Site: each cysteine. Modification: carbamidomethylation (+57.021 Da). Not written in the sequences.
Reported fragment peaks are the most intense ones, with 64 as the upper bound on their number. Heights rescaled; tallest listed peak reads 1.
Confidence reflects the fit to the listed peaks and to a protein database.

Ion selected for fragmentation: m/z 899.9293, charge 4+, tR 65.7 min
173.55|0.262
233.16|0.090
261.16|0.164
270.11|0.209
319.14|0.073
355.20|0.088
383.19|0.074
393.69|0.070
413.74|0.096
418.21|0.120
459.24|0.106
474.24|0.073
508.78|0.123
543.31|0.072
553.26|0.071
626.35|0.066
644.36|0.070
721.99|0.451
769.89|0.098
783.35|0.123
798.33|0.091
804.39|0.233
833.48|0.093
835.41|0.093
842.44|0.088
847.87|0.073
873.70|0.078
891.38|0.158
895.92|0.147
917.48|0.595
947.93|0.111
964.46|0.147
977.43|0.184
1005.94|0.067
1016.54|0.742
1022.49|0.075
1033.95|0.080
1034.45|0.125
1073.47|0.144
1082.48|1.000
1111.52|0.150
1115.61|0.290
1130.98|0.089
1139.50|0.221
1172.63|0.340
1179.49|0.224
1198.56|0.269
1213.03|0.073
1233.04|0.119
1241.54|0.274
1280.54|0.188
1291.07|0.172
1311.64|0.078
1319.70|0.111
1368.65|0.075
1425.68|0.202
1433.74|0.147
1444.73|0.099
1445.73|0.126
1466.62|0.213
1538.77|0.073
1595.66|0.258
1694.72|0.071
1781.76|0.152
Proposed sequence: KDVSLTCLVVGFNPGDISVEWTSN(deam)GHTEENYK
P(correct): 95%
Competing matches: n/a
Modifications: deamidation on N24
Elemental formula: C157H238N40O55S
Precursor error: +2.9 ppm
Explained intensity: 75%
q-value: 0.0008
Residues the ladder does not order: K1-L5, G15-D16, S23-N24, G25-H26, T27-E28, E29-K32
Matched peaks:
1082.48: y19++
1016.54: b9
917.48: b8
721.99: y19+++
1172.63: b11
1115.61: b10
1241.54: y22++
1595.66: y13
804.39: b7
1179.49: y10
1139.50: y20++
1466.62: y12
270.11: int(PGD)
1280.54: y11
977.43: y8
1291.07: y23++
891.38: y15++
1781.76: y15
1433.74: b13
1073.47: y19-H2O++
1034.45: y18++ 13C
508.78: b9++
783.35: y6
418.21: int(VGFN)
1233.04: y22-NH3++
1319.70: b12
947.93: y16++
459.24: b8++
798.33: y13++
1130.98: y20-NH3++
1033.95: y18++
383.19: int(PGDI)
847.87: y14++
319.14: int(GFN)
474.24: int(TCLV)
1213.03: y21++
543.31: b5
553.26: y4
1694.72: y14
644.36: b6
393.69: b7-H2O++
626.35: b6-H2O

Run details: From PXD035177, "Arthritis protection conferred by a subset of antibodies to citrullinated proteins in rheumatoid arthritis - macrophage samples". Taxonomy: Mus musculus. The sample: material: macrophage protein extract; treatment: LPS stimulation overnight; dose: 500 ng/ml LPS; extract: immunoprecipitation with biotinylated monoclonal antibody. Peptides were generated by digestion with trypsin. MS2 spectra: HCD, acquired on Orbitrap Fusion Lumos.